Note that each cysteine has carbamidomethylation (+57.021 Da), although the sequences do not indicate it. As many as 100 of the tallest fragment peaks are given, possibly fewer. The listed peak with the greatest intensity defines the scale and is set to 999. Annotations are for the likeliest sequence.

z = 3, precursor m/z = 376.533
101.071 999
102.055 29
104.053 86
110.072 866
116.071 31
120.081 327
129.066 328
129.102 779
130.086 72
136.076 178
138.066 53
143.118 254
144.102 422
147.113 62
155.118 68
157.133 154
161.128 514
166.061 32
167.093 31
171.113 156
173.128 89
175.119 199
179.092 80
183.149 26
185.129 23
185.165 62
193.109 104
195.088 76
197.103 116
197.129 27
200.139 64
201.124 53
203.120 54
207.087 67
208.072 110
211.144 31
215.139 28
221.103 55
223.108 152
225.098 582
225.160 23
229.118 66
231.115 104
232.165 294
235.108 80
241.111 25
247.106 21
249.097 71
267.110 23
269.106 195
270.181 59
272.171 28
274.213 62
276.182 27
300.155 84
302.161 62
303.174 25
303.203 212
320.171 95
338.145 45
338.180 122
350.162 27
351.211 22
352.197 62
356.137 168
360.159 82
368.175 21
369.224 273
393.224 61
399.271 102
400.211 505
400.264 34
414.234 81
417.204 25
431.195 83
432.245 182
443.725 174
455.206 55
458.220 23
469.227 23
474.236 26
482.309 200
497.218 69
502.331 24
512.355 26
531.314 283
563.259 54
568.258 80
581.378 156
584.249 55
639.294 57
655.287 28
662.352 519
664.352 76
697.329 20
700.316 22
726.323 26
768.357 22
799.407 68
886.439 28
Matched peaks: no ion series assigned
Match: no peptide assigned

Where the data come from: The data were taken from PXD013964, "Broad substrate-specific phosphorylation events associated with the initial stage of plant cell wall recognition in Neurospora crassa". The sample material stems from Neurospora crassa. Sample conditions: strain: FGSC 2489; genotype: wild type; medium: Vogel's salts, pre-grown on 2% sucrose; treatment: glucomannodextrins; dose: 2 mM; time: 2 minute. Proteins were cut into peptides with trypsin. The mass spectrometer used for acquisition was Q Exactive.